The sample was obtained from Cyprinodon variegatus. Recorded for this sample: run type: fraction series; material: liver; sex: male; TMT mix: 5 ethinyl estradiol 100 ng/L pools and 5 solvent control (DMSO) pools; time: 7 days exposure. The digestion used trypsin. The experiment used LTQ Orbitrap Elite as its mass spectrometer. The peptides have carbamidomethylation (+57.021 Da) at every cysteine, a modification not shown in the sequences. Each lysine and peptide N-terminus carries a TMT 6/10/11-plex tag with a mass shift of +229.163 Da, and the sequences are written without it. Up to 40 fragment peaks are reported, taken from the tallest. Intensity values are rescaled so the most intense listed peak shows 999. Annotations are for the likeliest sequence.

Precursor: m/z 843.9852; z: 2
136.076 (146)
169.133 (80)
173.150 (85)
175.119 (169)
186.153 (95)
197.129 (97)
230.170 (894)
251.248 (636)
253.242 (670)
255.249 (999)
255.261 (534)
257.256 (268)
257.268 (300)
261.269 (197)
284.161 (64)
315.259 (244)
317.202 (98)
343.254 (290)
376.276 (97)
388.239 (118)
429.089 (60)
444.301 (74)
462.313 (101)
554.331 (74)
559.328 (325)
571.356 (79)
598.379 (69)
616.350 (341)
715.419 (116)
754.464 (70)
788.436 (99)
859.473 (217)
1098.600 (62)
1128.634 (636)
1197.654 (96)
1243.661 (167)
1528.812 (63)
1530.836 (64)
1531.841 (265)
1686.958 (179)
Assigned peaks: 230.170 = cleaved tag, 1128.634 = y12, 616.350 = b4, 559.328 = b3, 343.254 = b1, 315.259 = a1, 859.473 = b7, 1686.958 = prec, 175.119 = y1, 1243.661 = y13, 788.436 = b6, 571.356 = y5, 554.331 = y5-NH3, 444.301 = b2, 284.161 = int(SPV), 1098.600 = b10-H2O
Likeliest peptide: LTN(deam)GTAAVASPVLSR 0.99
PTMs: deamidation on N3
Formula: C70[13C]4H128N19[15N]O24
Mass error: +2.6 ppm
Share of listed intensity explained: 42%
Cleavages seen: 8 of 14
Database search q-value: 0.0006
From protein: Drebrin 1 (A0A3Q2G3L2)
Location: 70-84